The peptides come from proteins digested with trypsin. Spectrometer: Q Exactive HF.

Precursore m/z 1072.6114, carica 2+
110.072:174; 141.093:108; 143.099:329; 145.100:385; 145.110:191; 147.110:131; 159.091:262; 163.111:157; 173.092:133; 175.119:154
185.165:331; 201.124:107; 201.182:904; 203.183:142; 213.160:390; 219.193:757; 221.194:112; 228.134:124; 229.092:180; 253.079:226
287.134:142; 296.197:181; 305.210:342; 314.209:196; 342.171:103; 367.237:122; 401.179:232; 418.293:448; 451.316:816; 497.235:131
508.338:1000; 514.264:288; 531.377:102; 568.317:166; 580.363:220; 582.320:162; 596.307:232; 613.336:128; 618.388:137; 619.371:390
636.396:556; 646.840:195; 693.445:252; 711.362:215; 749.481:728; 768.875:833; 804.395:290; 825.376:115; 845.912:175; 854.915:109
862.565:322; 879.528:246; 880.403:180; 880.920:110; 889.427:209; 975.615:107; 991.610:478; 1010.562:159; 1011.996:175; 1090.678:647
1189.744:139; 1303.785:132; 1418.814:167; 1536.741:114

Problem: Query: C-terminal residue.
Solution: K = lysine.

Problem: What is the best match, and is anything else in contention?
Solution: IVTANNLDNVVEIIQGK(itraq8) (confident)

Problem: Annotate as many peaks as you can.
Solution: y1 at 451.316, y2 at 508.338, y3 at 636.396, y4 at 749.481, y5 at 862.565, y6 at 991.610, y7 at 1090.678, y8 at 1189.744, y9 at 1303.785, y10 at 1418.814, b2 at 213.160, b3 at 314.209, b6 at 613.336, y3-H2O at 618.388, y3-NH3 at 619.371, b3-H2O at 296.197, b4-H2O at 367.237, b6-NH3 at 596.307, a2 at 185.165, int(TAN) at 287.134, int(TANN) at 401.179, intact tag at 305.210

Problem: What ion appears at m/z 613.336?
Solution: m/z 613.336 is b6: the first 6 residues (IVTANN), charge 1+.